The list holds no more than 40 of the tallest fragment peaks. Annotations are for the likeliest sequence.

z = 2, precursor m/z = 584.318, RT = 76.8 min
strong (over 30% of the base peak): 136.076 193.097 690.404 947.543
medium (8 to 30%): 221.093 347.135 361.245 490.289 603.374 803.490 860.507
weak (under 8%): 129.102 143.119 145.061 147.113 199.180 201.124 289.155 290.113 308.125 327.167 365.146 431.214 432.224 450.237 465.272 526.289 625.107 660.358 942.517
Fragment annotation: 129.10 [y1-H2O+], 136.08 [immonium Y], 145.06 [internal SG], 147.11 [y1+], 193.10 [a2+], 201.12 [internal IS], 221.09 [b2+], 290.11 [b3-H2O+], 308.13 [b3+], 347.14 [b4-H2O+], 361.25 [y3+], 365.15 [b4+], 431.21 [internal SLET], 465.27 [y9-H2O++], 490.29 [y4+], 603.37 [y5+], 690.40 [y6+], 803.49 [y7+], 860.51 [y8+], 947.54 [y9+]
Putative peptide: GYSGISLETLK
Reliability: firm, 99%
Elemental formula: C52H86N12O18
Theoretical neutral mass: 1166.6183 Da
Backbone bonds with an ion: 8 of 10
Neutral mass: 1166.621 Da
Order not fixed by the main ion series: G1-Y2, T9-L10

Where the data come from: Protease used: trypsin. For these measurements the instrument was Orbitrap Exploris 480 and fragmentation was done by HCD.